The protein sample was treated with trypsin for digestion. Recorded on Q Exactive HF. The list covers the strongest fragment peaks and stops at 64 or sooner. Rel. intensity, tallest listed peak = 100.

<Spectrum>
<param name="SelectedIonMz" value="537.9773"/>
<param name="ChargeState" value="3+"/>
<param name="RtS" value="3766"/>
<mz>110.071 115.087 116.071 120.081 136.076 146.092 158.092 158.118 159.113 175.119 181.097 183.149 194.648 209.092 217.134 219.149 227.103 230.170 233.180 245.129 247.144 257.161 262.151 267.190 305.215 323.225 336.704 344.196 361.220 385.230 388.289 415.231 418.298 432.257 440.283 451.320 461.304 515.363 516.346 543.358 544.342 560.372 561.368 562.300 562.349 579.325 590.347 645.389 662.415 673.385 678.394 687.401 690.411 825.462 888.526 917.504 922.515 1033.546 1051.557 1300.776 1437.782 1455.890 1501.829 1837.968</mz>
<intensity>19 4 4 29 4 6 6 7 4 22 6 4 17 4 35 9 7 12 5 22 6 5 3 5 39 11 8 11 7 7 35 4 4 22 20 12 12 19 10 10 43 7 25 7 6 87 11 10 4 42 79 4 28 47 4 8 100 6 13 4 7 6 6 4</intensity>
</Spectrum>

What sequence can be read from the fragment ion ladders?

Precursor neutral mass is 1610.910 Da (m/z 537.9773, charge state 3+).

Start at 19.018 (water plus a proton) and follow the y series from the C-terminus:
y1 175.119: +156.101 = R
y3 361.220: +186.101 = a gap, perhaps S + V
y4 432.257: +71.037 = A
y5 579.325: +147.068 = F
y6 678.394: +99.069 = V
y7 825.462: +147.068 = F
y8 922.515: +97.053 = P
y9 1051.557: +129.042 = E
Last y -> MH+ (whole peptide): 560.36 = a gap, perhaps K(+304.21) + Q

From the N-terminus, the b series, with one proton (1.007) as its origin:
b2 561.368: +560.361 = a gap, perhaps K(+304.21) + Q
b3 690.411: +129.043 = E

From these steps alone: [gap 560.361]EPFVFA[gap 186.101]R.

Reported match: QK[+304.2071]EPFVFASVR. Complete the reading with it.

QK[+304.2071] weighs 560.361, for the gap of 560.361.
SV weighs 186.100, for the gap of 186.101.
Calculated mass 1610.911 Da; observed 1610.910 Da.

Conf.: 99%
Fragment annotation:
175.119,y1
361.220,y3
432.257,y4
579.325,y5
678.394,y6
825.462,y7
922.515,y8
1051.557,y9
561.368,b2
690.411,b3
158.092,y1-NH3
257.161,y2-NH3
344.196,y3-NH3
415.231,y4-NH3
562.300,y5-NH3
1033.546,y9-H2O
543.358,b2-H2O
544.342,b2-NH3
673.385,b3-NH3
336.704,b3-H2O^2
385.230,b4-H2O^2
917.504,b5-NH3
662.415,a3
209.092,int EP-H2O
217.134,int PF-CO
219.149,int FV-CO
227.103,int EP
245.129,int PF
247.144,int FV
562.349,int K[+304.2071]E
120.081,immonium F
305.215,tag ion